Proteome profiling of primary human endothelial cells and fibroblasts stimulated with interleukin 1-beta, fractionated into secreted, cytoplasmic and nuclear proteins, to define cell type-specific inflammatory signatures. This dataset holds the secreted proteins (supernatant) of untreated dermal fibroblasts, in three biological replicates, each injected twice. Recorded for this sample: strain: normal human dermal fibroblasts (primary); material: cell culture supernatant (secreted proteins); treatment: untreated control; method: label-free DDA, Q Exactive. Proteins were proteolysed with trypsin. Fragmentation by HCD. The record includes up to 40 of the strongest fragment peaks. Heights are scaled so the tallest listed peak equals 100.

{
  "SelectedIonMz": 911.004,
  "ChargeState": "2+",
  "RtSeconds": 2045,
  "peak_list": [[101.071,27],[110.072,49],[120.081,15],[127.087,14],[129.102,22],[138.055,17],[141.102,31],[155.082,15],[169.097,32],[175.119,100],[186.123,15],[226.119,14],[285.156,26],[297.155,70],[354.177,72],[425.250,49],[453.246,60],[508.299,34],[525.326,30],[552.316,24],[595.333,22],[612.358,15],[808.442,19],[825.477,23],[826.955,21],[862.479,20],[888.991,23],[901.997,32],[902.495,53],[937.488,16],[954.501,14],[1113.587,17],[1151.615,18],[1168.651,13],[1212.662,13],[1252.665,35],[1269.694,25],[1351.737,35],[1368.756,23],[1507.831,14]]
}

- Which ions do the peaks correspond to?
  175.12 y1 +R, 525.33 y4 +PPR, 612.36 y5 +S, 825.48 y7 +NV, 954.50 y8 +E, 1168.65 y10 +TL, 1269.69 y11 +T, 1368.76 y12 +V, 826.96 y15^2 +QGV, 862.48 y16^2 +A, 169.10 b2 +PA, 297.16 b3 +Q, 354.18 b4 +G, 453.25 b5 +V, 552.32 b6 +V, 508.30 y4-17, 595.33 y5-17, 808.44 y7-17, 937.49 y8-17, 1151.62 y10-17, 1252.67 y11-17, 1351.74 y12-17, 1507.83 y14-17, 141.10 a2, 425.25 a5, 902.00 precursor-18^2, 902.50 precursor-17^2, 285.16 int(QGV), 101.07 imm Q

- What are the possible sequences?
  PAQGVVTTLENVSPPRR
Estimated probability: 99%